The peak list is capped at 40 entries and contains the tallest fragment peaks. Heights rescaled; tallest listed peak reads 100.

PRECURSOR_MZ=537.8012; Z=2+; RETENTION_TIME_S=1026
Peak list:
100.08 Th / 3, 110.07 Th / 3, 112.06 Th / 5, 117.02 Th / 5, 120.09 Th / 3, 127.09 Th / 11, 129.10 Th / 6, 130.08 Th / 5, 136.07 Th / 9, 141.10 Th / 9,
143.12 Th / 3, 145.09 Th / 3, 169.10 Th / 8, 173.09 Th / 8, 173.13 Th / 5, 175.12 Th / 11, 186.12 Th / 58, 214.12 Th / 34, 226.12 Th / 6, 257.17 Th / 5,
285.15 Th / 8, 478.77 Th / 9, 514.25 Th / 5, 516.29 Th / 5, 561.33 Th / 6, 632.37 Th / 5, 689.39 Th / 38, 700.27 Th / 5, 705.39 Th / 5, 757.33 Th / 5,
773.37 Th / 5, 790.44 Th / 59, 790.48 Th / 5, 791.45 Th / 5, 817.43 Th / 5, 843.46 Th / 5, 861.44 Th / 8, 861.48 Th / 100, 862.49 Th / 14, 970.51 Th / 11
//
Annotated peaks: 175.12 = y1, 561.33 = y5, 632.37 = y6, 689.39 = y7, 790.44 = y8, 861.48 = y9, 214.12 = b2, 285.15 = b3, 514.25 = b6, 843.46 = y9-H2O, 186.12 = a2
ID: NVATGATITAR
Estimated confidence: 99%
Competing matches: none found
Explained intensity: 66%
Backbone bonds with an ion: 6 of 10
Stretches of unproven order: N1-V2, T7-A10

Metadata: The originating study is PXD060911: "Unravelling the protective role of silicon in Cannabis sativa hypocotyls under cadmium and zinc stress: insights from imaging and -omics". The sample comes from Cannabis sativa. The sample: material: hypocotyl; treatment: cadmium + silicon. Enzymatic digestion was performed using trypsin. The instrument in this experiment was TripleTOF 6600; ions were fragmented by CID.